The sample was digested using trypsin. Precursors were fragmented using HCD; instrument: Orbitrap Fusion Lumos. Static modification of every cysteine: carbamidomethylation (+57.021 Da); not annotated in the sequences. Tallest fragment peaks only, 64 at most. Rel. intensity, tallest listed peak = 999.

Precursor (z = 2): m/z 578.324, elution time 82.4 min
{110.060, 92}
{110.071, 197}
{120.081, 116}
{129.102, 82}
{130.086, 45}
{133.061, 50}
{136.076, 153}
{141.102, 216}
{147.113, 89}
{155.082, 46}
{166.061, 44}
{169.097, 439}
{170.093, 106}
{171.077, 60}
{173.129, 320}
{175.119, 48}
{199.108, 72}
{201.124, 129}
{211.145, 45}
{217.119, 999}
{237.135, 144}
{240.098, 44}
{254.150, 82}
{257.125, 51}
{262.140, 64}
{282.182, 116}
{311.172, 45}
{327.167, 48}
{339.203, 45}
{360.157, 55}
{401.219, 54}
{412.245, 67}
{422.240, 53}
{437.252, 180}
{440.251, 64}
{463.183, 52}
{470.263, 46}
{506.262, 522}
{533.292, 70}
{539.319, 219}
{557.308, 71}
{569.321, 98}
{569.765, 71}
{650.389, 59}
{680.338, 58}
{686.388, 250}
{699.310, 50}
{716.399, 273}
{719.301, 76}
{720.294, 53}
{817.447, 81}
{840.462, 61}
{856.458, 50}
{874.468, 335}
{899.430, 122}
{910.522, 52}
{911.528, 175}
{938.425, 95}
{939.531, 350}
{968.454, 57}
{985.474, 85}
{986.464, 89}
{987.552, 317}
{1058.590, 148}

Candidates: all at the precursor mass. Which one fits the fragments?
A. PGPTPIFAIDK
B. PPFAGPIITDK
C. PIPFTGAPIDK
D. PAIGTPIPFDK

PAIGTPIPFDK (D). The counts of b and y ions that match are 4 for A, 3 for B, 4 for C and 13 for D.

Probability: 0.99
Interpreted peaks:
120.081  imm. F
129.102  y(1)-H2O
130.086  y(1)-NH3
141.102  a(2)
147.113  y(1)
169.097  b(2)
262.140  y(2)
282.182  b(3)
339.203  b(4)
360.157  internal PFD
422.240  b(5)-H2O
440.251  b(5)
506.262  y(4)
569.321  precursor-H2O++
650.389  b(7)
716.399  y(6)
817.447  y(7)
856.458  y(8)-H2O
874.468  y(8)
987.552  y(9)
1058.590  y(10)